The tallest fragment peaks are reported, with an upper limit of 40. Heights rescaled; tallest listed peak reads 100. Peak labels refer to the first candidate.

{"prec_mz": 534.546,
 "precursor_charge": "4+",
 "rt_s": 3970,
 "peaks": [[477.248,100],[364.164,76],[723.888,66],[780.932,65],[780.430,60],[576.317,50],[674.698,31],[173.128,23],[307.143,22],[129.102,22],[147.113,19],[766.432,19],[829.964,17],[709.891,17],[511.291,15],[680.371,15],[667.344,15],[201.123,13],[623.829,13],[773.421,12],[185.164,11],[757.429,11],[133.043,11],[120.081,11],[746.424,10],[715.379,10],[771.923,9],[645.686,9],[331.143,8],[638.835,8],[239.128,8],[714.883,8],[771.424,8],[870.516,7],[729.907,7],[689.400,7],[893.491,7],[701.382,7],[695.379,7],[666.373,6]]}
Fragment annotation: F immonium = 120.081 | y1-H2O = 129.102 | C(cam) immonium = 133.043 | y1 = 147.113 | a2 = 173.128 | b2 = 201.123 | y4++ = 239.128 | y2 = 307.143 | int. LGC(cam) = 331.143 | y3 = 364.164 | y4 = 477.248 | y5 = 576.317 | y17+++ = 645.686 | y18+++ = 674.698 | y6 = 689.400 | b12++ = 695.379 | b13-H2O++ = 714.883 | b13-NH3++ = 715.379 | b13++ = 723.888 | y7 = 746.424 | b14-H2O++ = 771.424 | b14-NH3++ = 771.923 | b14++ = 780.430 | b14++ M+1 = 780.932 | b15++ = 829.964 | b8 = 870.516 | y8 = 893.491
Peptide candidates:
- LSLTRNGKKEDFGLVLGC(cam)K	0.99
PTMs: carbamidomethylation on C18
Calculated mass: 2134.1569 Da
Backbone bonds with an ion: 11 of 18
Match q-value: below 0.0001

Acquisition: Derived from Trichoplusia ni. Recorded for this sample: strain: High Five cells; material: purified recombinant human UBR4/KCMF1/CALM1 complex with copurified insect proteins; extract: HisTrap affinity and size-exclusion purification. Proteolysis was carried out with trypsin. The peptide ions were fragmented by HCD; the mass spectrometer was Orbitrap Exploris 480.